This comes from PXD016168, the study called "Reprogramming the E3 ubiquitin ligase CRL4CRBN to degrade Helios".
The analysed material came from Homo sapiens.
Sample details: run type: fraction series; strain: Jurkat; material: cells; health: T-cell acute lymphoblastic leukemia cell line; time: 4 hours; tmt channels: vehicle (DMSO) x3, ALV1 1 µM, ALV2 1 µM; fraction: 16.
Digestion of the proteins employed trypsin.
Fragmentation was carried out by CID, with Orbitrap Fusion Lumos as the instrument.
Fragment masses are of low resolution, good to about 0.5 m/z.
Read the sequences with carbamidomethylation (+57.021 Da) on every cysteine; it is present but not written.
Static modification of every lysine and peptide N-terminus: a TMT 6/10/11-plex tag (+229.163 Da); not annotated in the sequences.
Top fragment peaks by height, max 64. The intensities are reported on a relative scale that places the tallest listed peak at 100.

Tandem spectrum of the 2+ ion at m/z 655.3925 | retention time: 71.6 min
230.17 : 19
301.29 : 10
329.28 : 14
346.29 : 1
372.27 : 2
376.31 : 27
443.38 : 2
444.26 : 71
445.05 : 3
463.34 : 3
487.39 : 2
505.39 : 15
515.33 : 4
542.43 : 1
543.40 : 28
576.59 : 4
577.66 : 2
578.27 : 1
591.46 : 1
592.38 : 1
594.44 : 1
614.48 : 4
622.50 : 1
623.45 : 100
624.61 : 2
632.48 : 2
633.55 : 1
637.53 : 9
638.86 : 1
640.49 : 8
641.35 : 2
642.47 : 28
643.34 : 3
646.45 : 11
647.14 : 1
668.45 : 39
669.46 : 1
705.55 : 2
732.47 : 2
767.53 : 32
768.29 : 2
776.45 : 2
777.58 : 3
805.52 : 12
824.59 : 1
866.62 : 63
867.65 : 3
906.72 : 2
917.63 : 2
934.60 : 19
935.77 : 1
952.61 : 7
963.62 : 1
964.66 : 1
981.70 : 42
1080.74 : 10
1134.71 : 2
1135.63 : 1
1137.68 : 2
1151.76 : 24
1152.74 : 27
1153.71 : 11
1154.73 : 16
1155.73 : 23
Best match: VDVVYEK 99%
Theoretical neutral mass: 1308.7695 Da | Mass error: +0.7 ppm | Explained intensity: 58% | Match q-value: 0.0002 | Order not shown by the fragments: none
What each peak is:
- 444.26: b2+
- 866.62: y5+
- 981.70: y6+
- 668.45: y3+
- 767.53: y4+
- 543.40: b3+
- 642.47: b4+
- 376.31: y1+
- 934.60: b6+
- 505.39: y2+
- 329.28: b1+
- 805.52: b5+
- 646.45: prec-H2O++
- 301.29: a1+
- 515.33: a3+
- 614.48: a4+
- 777.58: a5+
- 867.65: y5+ isotope
- 643.34: b4+ isotope
- 935.77: b6+ isotope
- 669.46: y3+ isotope